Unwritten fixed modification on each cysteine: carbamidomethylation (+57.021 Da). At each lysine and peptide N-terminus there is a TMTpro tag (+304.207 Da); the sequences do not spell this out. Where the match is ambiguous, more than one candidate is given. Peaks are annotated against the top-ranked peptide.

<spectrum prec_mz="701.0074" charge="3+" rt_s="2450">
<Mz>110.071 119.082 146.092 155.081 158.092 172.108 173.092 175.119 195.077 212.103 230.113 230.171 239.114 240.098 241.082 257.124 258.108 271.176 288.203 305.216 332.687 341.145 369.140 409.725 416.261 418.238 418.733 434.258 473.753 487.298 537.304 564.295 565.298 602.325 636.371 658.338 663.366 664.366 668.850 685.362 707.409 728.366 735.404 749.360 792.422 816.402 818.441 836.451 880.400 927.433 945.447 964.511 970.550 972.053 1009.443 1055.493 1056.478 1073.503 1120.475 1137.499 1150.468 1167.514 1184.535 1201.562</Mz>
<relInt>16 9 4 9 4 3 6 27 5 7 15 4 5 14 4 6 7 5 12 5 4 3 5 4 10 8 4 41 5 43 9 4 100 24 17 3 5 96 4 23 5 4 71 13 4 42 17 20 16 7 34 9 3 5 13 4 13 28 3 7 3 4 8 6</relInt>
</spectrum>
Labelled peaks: y1 at 175.119 | y2 at 288.203 | y3 at 416.261 | y4 at 487.298 | y5 at 602.325 | y6 at 749.360 | y7 at 880.400 | y8 at 1009.443 | y9 at 1137.499 | b1 at 434.258 | b2 at 565.298 | b3 at 664.366 | b4 at 735.404 | b5 at 836.451 | b6 at 964.511 | y1-NH3 at 158.092 | y2-NH3 at 271.176 | y6-CH4SO at 685.362 | y7-CH4SO at 816.402 | y8-CH4SO at 945.447 | y9-CH4SO at 1073.503 | y9-NH3 at 1120.475 | y10-CH4SO at 1201.562 | b5-H2O at 818.441 | a2 at 537.304 | a3 at 636.371 | a4 at 707.409 | AT-H2O internal at 155.081 | AT internal at 173.092 | TQ-H2O internal at 212.103 | TQ internal at 230.113 | QE-H2O internal at 240.098 | QQ internal at 257.124 | QE internal at 258.108 | intact tag at 305.216
Sequence: EMVATQQEMM(+15.99)DAQLR (firm, 98%)
Molecular formula: C79[13C]7H146N22[15N]2O30S3
Monoisotopic mass: 2099.9974 Da
Source protein: NADH dehydrogenase [ubiquinone] 1 beta subcomplex subunit 7 (NDUFB7, P17568)
Protein positions: 38-52
Organism: Homo sapiens
Residues whose order the peaks leave open: none

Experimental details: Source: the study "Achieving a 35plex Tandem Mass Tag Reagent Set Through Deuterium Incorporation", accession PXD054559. The sample originates from Homo sapiens. Sample details: material: cells. Proteins were proteolysed with trypsin. Fragmentation was carried out by HCD.